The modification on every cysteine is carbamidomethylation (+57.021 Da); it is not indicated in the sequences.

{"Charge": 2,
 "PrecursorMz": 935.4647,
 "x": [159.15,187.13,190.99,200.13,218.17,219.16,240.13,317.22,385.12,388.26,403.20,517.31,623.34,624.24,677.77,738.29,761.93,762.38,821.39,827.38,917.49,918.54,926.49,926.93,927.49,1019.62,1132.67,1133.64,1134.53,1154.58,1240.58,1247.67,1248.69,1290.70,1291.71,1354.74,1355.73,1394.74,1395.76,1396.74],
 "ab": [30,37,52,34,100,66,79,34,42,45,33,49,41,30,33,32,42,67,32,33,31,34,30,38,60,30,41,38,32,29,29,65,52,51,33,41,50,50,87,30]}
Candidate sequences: {"AFEKFDNTSEALEAVAK": "firm"}
Mods: none
Monoisotopic mass: 1868.9156 Da
Bonds covered: 10 of 16
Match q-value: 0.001
Protein: Probable nucleolar protein 5-2 (NOP5-2, Q9MAB3)
Measured neutral mass: 1868.915 Da
Order taken from the database: A1-E3, N7-T8, S9-A11, A16-K17
Ion assignments:
ion	m/z
y2	218.17
y14^2+	762.38
y12	1247.67
a2	190.99
y12 iso1	1248.69
y13	1394.74
y5	517.31
y4	388.26
b5	623.34
y11	1132.67
y11 iso1	1133.64
y3	317.22
y2-H2O	200.13
b6	738.29
y9	917.49
precursor-H2O^2+	926.49
b11	1240.58

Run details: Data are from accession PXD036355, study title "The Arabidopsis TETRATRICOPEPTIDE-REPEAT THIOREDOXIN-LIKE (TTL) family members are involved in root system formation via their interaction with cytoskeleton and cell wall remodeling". Sample origin: Arabidopsis thaliana. Sample conditions: material: seedlings (2-week-old); extract: anti-GFP immunoprecipitate. Proteolysis: trypsin. These spectra were measured on Orbitrap Fusion. MS2 resolution: low (0.5 m/z tolerance).